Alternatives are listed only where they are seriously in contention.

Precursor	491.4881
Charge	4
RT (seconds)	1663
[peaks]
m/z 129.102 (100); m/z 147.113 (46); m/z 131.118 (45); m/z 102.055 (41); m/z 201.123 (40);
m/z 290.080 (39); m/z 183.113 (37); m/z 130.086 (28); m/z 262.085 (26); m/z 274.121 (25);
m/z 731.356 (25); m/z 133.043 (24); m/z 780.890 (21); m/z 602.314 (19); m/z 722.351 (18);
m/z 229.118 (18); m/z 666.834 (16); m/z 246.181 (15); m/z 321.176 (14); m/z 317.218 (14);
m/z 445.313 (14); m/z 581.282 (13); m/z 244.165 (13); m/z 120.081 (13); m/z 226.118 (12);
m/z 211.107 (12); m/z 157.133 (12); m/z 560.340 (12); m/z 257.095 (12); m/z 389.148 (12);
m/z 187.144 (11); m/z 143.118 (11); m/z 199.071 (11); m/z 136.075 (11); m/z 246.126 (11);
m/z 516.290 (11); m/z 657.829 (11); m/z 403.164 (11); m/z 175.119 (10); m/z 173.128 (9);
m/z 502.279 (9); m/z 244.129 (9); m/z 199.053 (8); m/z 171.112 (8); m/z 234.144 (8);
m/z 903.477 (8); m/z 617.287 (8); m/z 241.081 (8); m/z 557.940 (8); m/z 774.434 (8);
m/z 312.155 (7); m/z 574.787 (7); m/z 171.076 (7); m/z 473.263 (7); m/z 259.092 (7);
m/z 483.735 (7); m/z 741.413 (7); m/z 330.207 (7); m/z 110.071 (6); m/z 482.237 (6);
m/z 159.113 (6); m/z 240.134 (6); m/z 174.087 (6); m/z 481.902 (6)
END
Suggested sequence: LC[+57.0215]Q[+0.9840]VEEGDKEDVDKAVK
Est. probability: 99%
Precursor mass error: -1.0 ppm
Matched intensity: 50%
Protein: Aldehyde dehydrogenase 1A1 (ALDH1A1, P00352)
Organism: Homo sapiens
Annotation: 102.055 (immonium E), 129.102 (y(1)-H2O), 130.086 (y(1)-NH3), 133.043 (immonium C(cam)), 147.113 (y(1)), 159.113 (y(3) 2+), 246.126 (a(2)), 246.181 (y(2)), 274.121 (b(2)), 317.218 (y(3)), 330.207 (y(6) 2+), 389.148 (int C[+57.0215]Q[+0.9840]V), 403.164 (b(3)), 445.313 (y(4)), 516.290 (y(9) 2+), 560.340 (y(5)), 602.314 (y(11) 2+), 617.287 (y(16) 3+), 657.829 (y(12)-H2O 2+), 666.834 (y(12) 2+), 722.351 (y(13)-H2O 2+), 731.356 (y(13) 2+), 774.434 (y(7)), 780.890 (y(14) 2+), 903.477 (y(8))

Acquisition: Taxon: Homo sapiens. Sample conditions: method: strong cation exchange fractionation; extract: strong cation exchange peptide fraction; fraction: SCX fraction 4. Fragmentation by HCD.